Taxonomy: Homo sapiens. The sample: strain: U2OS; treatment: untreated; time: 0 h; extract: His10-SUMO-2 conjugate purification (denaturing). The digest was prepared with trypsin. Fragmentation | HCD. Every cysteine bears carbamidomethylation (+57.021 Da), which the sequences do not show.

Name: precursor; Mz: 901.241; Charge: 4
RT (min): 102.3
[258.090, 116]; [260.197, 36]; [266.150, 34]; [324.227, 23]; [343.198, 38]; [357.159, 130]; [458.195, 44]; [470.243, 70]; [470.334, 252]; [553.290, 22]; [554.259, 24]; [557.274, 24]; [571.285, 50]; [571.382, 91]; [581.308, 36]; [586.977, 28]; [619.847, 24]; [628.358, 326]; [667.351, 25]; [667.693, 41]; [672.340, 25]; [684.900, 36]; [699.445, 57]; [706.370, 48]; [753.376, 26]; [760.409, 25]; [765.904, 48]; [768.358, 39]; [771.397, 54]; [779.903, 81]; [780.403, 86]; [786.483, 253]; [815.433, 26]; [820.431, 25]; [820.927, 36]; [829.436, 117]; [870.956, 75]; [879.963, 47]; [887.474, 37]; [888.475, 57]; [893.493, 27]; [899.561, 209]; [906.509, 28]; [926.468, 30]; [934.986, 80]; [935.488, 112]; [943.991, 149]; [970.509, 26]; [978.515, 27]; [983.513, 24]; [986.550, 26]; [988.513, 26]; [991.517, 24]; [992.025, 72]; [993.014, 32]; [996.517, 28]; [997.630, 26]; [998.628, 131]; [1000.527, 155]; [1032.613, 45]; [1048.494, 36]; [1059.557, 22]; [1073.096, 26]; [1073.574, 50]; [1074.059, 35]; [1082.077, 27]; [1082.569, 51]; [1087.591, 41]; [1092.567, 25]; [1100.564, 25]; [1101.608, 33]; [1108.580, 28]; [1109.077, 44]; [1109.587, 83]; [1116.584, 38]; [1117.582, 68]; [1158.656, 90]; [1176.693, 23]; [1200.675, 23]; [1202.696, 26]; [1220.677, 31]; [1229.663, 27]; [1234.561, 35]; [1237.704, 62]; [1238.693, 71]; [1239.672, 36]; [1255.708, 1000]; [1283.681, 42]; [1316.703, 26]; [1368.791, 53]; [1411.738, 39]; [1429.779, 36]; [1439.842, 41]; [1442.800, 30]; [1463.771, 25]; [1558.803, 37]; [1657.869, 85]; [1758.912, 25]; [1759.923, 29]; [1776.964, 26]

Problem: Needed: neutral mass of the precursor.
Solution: First m/z − 1.00728, then × 4: 3600.935 Da.

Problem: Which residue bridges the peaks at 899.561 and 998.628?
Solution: gap=99.067; residue=valine (V); residue mass=99.068

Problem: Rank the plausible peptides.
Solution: SQNQLTVNELRQFVTQLYALPCVLSQTPLLK (confidence 0.99)

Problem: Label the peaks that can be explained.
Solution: y2 (260.20), y4 (470.33), y5 (571.38), y6 (699.45), y7 (786.48), y8 (899.56), y9 (998.63), y10 (1158.66), y11 (1255.71), y11^2+ (628.36), y12 (1368.79), y12^2+ (684.90), y13 (1439.84), y23^3+ (906.51), b4 (458.20), b5 (571.29), b6 (672.34), b7 (771.40), b11 (1283.68), b12 (1411.74), b12^2+ (706.37), b13 (1558.80), b13^2+ (779.90), b14 (1657.87), b14^2+ (829.44), b15 (1758.91), b15^2+ (879.96), b16^2+ (943.99), b17^2+ (1000.53), b18^2+ (1082.08), b19^2+ (1117.58), y11-H2O (1237.70), y11-NH3 (1238.69), y11-NH3^2+ (619.85), y19-NH3^2+ (1087.59), b5-NH3 (554.26), b14-H2O^2+ (820.43), b14-NH3^2+ (820.93), b15-H2O^2+ (870.96), b16-H2O^2+ (934.99), b16-NH3^2+ (935.49), b17-H2O^2+ (991.52), b17-NH3^2+ (992.03), b19-H2O^2+ (1108.58), b19-NH3^2+ (1109.08), int PC (258.09), int PLL (324.23), int QLT (343.20), int PCV (357.16), int LPCV (470.24), int PCVLS (557.27), b13^2+ 13C (780.40), b19-NH3^2+ 13C (1109.59), b15 13C (1759.92)

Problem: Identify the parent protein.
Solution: Lysine-specific demethylase 5B (KDM5B, Q9UGL1), residues 833 to 863.